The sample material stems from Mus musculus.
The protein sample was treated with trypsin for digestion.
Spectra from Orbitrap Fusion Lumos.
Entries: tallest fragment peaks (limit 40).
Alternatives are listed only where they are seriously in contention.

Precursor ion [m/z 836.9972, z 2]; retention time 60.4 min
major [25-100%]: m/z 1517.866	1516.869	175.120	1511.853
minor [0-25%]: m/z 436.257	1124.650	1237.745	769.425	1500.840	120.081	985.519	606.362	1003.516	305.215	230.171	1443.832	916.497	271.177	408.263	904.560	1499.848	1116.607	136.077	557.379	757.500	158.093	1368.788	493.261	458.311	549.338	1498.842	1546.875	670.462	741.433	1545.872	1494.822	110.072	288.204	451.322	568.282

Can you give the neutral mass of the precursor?
(m/z − 1.00728) × 2 = 1671.980 Da.

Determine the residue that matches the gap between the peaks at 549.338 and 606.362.
A gap of 57.024 fits glycine (G), residue mass 57.021.

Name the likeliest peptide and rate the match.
{"(tmtpro)-MLGYFSLVGLLR": "99%"}

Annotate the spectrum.
120.081 is Imm-F | 136.077 is Imm-Y | 158.093 is y1-NH3 | 175.120 is y1 | 271.177 is y2-NH3 | 288.204 is y2 | 305.215 is intact tag | 408.263 is a1 | 436.257 is b1 | 458.311 is y4 | 549.338 is b2 | 557.379 is y5 | 606.362 is b3 | 670.462 is y6 | 741.433 is a4 | 757.500 is y7 | 769.425 is b4 | 904.560 is y8 | 916.497 is b5 | 985.519 is b6-H2O | 1003.516 is b6 | 1116.607 is b7 | 1124.650 is y10 | 1237.745 is y11